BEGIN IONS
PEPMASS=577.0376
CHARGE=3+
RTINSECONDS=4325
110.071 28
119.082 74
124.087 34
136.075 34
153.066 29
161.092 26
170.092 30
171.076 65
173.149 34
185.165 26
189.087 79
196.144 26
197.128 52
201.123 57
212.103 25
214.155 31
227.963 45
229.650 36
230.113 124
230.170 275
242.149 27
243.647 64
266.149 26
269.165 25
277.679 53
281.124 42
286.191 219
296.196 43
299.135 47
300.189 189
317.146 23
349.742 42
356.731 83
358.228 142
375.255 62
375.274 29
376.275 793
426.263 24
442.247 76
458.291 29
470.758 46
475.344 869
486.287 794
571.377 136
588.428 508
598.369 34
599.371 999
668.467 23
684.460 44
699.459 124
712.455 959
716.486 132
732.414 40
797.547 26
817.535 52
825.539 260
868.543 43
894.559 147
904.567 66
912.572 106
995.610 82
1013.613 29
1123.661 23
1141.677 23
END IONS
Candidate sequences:
1. [+229.1629]-QQILLSTQLVK[+229.1629]	99%
Modifications: a TMT 6/10/11-plex tag on the N-terminus and a TMT 6/10/11-plex tag on K11 | Elemental formula: C73[13C]8H143N17[15N]2O21 | Monoisotopic mass: 1728.0915 Da | Precursor error: -0.3 ppm | Matched intensity: 82% | Observed mass: 1728.091 Da
Labelled peaks:
b3	599.371
b4	712.455
y2	475.344
b2	486.287
y1	376.275
y3	588.428
tag ion	230.170
b5	825.539
b6-18	894.559
b1	358.228
a3	571.377
y4	716.486
internal TQ	230.113
y4-17	699.459
b6	912.572
b7-18	995.610
internal ST	189.087
y6	904.567
internal ST-18	171.076
internal LS	201.123
y5	817.535
internal STQ-18	299.135
a4	684.460
internal QI-28	214.155
a2	458.291
b7	1013.613
internal QI	242.149
internal ST-28	161.092
a5	797.547
internal TQ-18	212.103
internal STQ	317.146
b8	1141.677
b8-18	1123.661

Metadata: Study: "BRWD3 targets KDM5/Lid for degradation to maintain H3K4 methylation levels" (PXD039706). Material from Drosophila melanogaster was analysed. The sample: material: embryos; time: 18-24 h after egg laying; extract: anti-HA immunoprecipitation; mixed conditions: BRWD3-HA IP and Oregon-R control IP, 3 replicates each. The proteins were cleaved with trypsin. Instrument: Orbitrap Fusion, HCD.